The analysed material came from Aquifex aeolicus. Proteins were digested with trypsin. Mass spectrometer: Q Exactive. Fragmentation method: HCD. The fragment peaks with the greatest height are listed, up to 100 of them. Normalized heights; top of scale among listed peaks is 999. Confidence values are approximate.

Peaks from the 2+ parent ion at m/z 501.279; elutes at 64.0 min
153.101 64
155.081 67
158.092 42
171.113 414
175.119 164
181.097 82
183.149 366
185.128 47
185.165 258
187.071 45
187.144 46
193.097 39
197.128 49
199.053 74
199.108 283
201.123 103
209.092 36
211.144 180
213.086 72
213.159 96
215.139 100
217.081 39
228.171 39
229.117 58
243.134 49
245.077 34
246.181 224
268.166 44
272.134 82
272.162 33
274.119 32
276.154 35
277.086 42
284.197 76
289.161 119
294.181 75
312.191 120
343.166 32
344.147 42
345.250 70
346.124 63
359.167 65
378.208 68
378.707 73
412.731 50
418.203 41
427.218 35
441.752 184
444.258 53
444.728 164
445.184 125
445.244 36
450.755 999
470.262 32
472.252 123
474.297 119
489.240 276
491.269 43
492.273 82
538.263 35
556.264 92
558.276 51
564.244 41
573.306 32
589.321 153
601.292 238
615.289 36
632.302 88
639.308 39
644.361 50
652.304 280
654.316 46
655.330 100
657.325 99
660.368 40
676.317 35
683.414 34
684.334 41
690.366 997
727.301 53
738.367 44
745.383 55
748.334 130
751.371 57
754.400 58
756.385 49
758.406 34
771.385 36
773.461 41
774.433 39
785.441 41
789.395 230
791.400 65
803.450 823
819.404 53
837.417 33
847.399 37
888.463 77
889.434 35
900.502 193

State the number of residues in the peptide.
It has 9 residues.

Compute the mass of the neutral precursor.
It is 1000.543 Da, since (m/z − 1.00728) × 2 gives that value.

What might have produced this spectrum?
TPLTDEVVK (confidence 0.99)

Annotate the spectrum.
246.18 [y2]; 345.25 [y3]; 474.30 [y4]; 589.32 [y5]; 690.37 [y6]; 803.45 [y7]; 900.50 [y8]; 450.76 [y8²⁺]; 199.11 [b2]; 312.19 [b3]; 228.17 [y2-H2O]; 785.44 [y7-H2O]; 441.75 [y8-H2O²⁺]; 181.10 [b2-H2O]; 294.18 [b3-H2O]; 738.37 [b7-H2O]; 171.11 [a2]; 284.20 [a3]; 492.27 [parent-H2O²⁺]; 183.15 [int. PL-CO]; 187.14 [int. LT-CO]; 197.13 [int. LT-H2O]; 201.12 [int. EV-CO]; 211.14 [int. PL]; 215.14 [int. LT]; 217.08 [int. TD]; 229.12 [int. EV]; 245.08 [int. DE]; 344.15 [int. DEV]; 346.12 [int. TDE]; 427.22 [int. PLTD]; 556.26 [int. PLTDE]; 655.33 [int. PLTDEV]

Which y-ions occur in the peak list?
y2, y3, y4, y5, y6, y7 and y8.

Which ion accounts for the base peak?
m/z 450.755, ion y8²⁺, the last 8 residues (PLTDEVVK), charge 2+.